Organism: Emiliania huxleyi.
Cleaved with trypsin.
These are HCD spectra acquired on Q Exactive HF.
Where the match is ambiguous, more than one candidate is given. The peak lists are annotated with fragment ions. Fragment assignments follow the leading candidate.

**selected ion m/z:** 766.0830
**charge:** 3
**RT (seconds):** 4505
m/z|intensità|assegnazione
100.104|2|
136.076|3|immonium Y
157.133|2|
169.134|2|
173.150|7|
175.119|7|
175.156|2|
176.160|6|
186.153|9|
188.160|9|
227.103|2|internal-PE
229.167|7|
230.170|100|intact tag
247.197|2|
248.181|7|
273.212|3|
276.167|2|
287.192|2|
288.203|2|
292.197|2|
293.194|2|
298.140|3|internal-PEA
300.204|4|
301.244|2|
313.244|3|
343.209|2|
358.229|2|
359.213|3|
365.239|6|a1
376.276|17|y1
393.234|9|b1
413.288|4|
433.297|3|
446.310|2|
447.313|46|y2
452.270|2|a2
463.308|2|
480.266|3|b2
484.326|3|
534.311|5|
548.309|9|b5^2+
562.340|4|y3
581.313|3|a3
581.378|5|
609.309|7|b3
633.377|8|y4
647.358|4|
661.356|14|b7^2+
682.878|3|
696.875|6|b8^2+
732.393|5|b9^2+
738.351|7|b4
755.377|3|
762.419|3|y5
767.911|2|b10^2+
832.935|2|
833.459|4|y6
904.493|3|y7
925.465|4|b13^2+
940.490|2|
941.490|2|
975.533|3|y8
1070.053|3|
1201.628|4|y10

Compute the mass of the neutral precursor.
The value is 2295.227 Da, the product of (m/z − 1.00728) and 3.

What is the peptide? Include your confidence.
(tmt)-YSEEK(tmt)PEAAAEADAK(tmt)
Chance of being right: 0.99

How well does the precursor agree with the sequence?
A theoretical m/z of 766.0807 puts the error at +3.0 ppm.